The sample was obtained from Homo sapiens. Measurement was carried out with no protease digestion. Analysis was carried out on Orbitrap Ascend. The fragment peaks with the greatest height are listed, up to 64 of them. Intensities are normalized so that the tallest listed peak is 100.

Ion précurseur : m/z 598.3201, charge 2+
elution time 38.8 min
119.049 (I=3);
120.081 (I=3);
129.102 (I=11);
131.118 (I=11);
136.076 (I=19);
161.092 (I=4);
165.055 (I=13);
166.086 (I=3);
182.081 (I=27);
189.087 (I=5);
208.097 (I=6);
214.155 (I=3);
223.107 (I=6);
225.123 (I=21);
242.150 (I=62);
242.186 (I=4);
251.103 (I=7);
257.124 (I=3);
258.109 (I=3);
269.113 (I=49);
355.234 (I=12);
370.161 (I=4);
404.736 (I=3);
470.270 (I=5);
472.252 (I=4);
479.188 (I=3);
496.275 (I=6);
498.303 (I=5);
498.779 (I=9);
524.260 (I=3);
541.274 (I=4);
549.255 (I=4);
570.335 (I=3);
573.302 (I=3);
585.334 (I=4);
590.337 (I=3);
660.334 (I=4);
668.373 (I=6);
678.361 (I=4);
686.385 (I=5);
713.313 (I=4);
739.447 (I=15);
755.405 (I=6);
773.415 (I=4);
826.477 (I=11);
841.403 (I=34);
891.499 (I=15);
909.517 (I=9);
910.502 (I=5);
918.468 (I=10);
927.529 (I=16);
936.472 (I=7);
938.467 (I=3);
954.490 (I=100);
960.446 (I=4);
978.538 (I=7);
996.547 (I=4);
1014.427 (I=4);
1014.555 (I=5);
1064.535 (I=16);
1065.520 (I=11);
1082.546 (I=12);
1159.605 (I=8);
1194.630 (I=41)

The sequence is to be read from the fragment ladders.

Precursor neutral mass is 1194.626 Da (m/z 598.3201, charge state 2+).

y ions: C-terminus first, starting mass water plus a proton (19.018):
y1 182.081: +163.063 = Y
y2 269.113: +87.032 = S
y3 370.161: +101.048 = T
y ion 713.313: +343.152 = an unread stretch
y ion 841.403: +128.090 = K
y ion 954.490: +113.087 = L/I
y ion 1082.546: +128.056 = Q
Final y -> MH+: 113.09 = L/I

Take a proton (1.007) as the start and read the b series from the N-terminus:
b2 242.150: +241.143 = a mass that would fit L/I + Q
b3 355.234: +113.084 = L/I
b ion 739.447: +384.213 = an unread stretch
b ion 826.477: +87.030 = S
b ion 927.529: +101.052 = T
b ion 1014.555: +87.026 = S
Mass difference, last b ion to MH+ minus H2O: 163.07 = Y

Joining the ladders at b 739.447 and y 713.313: 256.12 = maybe Q + Q

What the steps support is LQLK[256.12]STSY; they leave the rest open. Each L may be isoleucine.

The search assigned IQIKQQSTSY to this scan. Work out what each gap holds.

Gap 256.12 -> QQ (256.117)
The peptide's calculated mass is 1194.624 Da.

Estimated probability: 99%
Identified fragments: 136.08 Y immonium | 161.09 ST-CO internal | 182.08 y1 | 189.09 ST internal | 214.16 a2 | 225.12 b2-NH3 | 242.15 b2 | 242.19 IK internal | 251.10 y2-H2O | 257.12 QQ internal | 269.11 y2 | 355.23 b3 | 370.16 y3 | 404.74 b7-H2O^2 | 472.25 KQQS internal | 498.30 QIKQ internal | 498.78 b9-H2O^2 | 713.31 y6 | 739.45 b6 | 826.48 b7 | 841.40 y7 | 909.52 b8-H2O | 910.50 b8-NH3 | 927.53 b8 | 936.47 y8-H2O | 954.49 y8 | 996.55 b9-H2O | 1014.56 b9 | 1064.54 y9-H2O | 1065.52 y9-NH3 | 1082.55 y9